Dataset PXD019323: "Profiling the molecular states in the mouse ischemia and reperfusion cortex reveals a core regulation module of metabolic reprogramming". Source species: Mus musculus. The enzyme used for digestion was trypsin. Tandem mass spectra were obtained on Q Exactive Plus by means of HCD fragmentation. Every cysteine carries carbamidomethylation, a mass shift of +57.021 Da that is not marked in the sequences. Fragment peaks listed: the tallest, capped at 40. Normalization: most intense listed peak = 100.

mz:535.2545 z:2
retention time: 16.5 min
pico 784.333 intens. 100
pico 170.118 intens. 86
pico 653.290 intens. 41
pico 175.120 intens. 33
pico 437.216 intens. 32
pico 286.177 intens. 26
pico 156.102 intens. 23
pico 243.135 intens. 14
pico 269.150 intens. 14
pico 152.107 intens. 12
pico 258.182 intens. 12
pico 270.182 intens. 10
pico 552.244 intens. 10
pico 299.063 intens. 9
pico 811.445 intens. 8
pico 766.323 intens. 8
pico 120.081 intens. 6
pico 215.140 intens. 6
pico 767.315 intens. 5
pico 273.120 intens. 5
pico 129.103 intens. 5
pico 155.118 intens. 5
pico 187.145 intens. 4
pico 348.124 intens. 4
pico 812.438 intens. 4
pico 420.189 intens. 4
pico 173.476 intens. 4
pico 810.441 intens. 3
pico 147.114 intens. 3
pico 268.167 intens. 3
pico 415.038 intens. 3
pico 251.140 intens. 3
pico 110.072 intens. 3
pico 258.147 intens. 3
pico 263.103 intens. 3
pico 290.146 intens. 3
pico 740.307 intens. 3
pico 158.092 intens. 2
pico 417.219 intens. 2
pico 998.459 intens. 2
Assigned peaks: 175.120 [y1 +R] | 290.146 [y2 +D] | 437.216 [y3 +F] | 552.244 [y4 +D] | 653.290 [y5 +T] | 784.333 [y6 +M] | 998.459 [y7 +K(+86.04)] | 286.177 [b2 +AK(+86.04)] | 417.219 [b3 +M] | 158.092 [y1-NH3] | 273.120 [y2-NH3] | 420.189 [y3-NH3] | 766.323 [y6-H2O] | 268.167 [b2-H2O] | 269.150 [b2-NH3] | 258.182 [a2] | 263.103 [int(DF)] | 348.124 [int(MTD)] | 120.081 [imm F]
Call: AK(+86.04)MTDFDR
Reliability: 0.90
Molecular formula: C45H72N12O16S | Error: +3.2 ppm | Share of listed intensity explained: 59% | Backbone bonds with an ion: 7 of 7 | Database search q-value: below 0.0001 | Measured neutral mass: 1068.494 Da